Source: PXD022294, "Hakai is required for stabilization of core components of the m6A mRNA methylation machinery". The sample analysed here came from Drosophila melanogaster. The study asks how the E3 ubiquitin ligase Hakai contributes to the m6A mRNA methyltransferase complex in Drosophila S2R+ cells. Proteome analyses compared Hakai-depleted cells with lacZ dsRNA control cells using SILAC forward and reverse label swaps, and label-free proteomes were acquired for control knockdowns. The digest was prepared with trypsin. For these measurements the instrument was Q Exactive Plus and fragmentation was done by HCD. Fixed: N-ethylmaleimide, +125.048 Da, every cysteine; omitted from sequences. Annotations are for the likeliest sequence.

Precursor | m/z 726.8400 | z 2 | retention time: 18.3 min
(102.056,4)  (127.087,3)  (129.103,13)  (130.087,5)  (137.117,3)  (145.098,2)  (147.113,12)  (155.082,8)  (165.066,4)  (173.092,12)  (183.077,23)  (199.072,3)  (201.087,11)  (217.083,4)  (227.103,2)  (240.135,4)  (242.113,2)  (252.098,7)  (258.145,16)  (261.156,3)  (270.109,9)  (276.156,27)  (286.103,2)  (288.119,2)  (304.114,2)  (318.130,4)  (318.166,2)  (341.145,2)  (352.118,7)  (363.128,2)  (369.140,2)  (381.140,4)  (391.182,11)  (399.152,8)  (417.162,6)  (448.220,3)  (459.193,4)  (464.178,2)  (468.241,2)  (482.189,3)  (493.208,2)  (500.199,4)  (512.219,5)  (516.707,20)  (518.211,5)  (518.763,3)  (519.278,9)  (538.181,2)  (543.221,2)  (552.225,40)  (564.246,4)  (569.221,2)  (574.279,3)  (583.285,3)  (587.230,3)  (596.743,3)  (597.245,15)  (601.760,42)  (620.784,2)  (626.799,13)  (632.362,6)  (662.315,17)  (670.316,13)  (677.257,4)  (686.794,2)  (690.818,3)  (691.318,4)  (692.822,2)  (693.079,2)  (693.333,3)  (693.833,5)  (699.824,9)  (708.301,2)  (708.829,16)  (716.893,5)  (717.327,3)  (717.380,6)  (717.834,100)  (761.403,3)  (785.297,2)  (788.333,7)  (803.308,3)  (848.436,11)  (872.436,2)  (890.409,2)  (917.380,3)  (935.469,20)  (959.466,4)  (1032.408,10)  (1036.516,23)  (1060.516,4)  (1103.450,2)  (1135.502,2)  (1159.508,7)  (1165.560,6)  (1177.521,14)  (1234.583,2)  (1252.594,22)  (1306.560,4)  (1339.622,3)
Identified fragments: [(147.113, "y1"), (276.156, "y2"), (391.182, "y3"), (519.278, "y4"), (632.362, "y5"), (761.403, "y6"), (848.436, "y7"), (935.469, "y8"), (468.241, "y8²⁺"), (1036.516, "y9"), (518.763, "y9²⁺"), (1165.560, "y10"), (583.285, "y10²⁺"), (1252.594, "y11"), (626.799, "y11²⁺"), (1339.622, "y12"), (670.316, "y12²⁺"), (201.087, "b2"), (288.119, "b3"), (417.162, "b4"), (518.211, "b5"), (1177.521, "b11"), (1306.560, "b12"), (129.103, "y1-H2O"), (130.087, "y1-NH3"), (258.145, "y2-H2O"), (574.279, "y10-H2O²⁺"), (1234.583, "y11-H2O"), (183.077, "b2-H2O"), (270.109, "b3-H2O"), (399.152, "b4-H2O"), (500.199, "b5-H2O"), (587.230, "b6-H2O"), (803.308, "b8-H2O"), (1159.508, "b11-H2O"), (173.092, "a2"), (717.834, "parent-H2O²⁺"), (199.072, "internal-SE-H2O"), (217.083, "internal-SE"), (286.103, "internal-SSE-H2O"), (304.114, "internal-SSE"), (318.130, "internal-SET"), (102.056, "imm(E)")]
First choice: [Acetyl]-ASSETSSEIKDEK, probability 80% or something else, probability 20%